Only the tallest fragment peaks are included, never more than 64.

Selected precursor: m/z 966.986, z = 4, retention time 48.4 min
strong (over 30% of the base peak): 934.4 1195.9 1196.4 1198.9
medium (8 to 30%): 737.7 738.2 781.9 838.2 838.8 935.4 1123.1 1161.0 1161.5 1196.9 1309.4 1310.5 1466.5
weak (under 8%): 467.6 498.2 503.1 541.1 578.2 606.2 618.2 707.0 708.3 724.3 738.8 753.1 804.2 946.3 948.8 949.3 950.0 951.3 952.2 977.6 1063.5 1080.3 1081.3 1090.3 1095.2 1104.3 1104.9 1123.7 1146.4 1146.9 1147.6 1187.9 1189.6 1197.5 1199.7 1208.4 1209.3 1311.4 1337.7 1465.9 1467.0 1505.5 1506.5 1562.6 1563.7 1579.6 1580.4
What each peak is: 934.4 (y8); 1063.5 (y9 +E); 737.7 (y13(2+)); 838.8 (y15(2+) +CV); 724.3 (b8); 1095.2 (b21(2+)); 1195.9 (b23(2+) +CV); 1337.7 (b26(2+) +PGE); 1466.5 (b28(2+) +QE); 935.4 (y8 iso1)
Putative peptide: VVAQGVGIPEDSIFTM[Oxidation]ADRGECVPGEQEPEPILIPR
Assignment confidence: good, 90%
Other possibilities: none in contention
Mods: oxidation on M16
Molecular formula: C168H270N44O56S2
Calculated monoisotopic mass: 3863.9074 Da
Matched intensity: 25%
Bond coverage: 6 of 35
From protein: Protein AMBP (AMBP, P02760)
Residues: 167-202
Organism: Homo sapiens
Neutral mass: 3863.915 Da

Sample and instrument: The sample was obtained from Homo sapiens. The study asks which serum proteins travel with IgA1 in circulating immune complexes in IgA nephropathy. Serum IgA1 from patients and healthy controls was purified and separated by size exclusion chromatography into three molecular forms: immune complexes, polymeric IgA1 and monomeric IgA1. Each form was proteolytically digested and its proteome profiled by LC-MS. Proteolysis: trypsin. Instrument | LTQ Orbitrap Velos. MS2 resolution: low (0.5 m/z tolerance).